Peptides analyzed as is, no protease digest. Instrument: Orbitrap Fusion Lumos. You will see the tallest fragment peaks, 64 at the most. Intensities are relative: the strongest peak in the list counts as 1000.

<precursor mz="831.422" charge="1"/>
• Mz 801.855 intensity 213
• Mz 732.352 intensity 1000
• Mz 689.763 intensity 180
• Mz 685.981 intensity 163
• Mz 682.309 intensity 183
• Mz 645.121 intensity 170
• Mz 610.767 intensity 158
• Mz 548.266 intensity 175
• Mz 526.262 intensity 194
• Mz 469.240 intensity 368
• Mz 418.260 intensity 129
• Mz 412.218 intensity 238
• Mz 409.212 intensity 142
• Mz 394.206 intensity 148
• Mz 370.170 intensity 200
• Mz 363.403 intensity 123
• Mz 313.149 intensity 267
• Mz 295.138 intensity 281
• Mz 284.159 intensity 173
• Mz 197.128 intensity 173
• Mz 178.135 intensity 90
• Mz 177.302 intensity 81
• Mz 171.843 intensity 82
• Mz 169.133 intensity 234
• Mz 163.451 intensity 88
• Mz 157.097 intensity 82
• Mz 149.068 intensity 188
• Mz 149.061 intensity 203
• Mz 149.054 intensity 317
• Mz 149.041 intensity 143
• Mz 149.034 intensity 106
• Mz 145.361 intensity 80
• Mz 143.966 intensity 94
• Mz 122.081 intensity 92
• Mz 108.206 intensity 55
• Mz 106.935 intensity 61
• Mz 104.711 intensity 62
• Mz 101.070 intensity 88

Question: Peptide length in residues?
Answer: 9 residues.

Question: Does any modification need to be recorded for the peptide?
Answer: Modifications to report: none.

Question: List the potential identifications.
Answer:
1. VPSQGGSSL (99%)

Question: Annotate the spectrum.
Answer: {"Q immonium": 101.070, "a2": 169.133, "b2": 197.128, "b3": 284.159, "int. PSQ-H2O": 295.138, "int. PSQ": 313.149, "int. PSQG": 370.170, "b4-H2O": 394.206, "b4": 412.218, "b5": 469.240, "b6": 526.262, "y6": 548.266, "b8-H2O": 682.309, "y8": 732.352}

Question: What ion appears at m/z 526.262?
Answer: It is b6 at m/z 526.262: the first 6 residues (VPSQGG), charge 1+.

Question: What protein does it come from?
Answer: Cysteine/serine-rich nuclear protein 2 (CSRNP2, Q9H175), residues 85 to 93.

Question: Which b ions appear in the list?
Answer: b2, b3, b4, b5 and b6.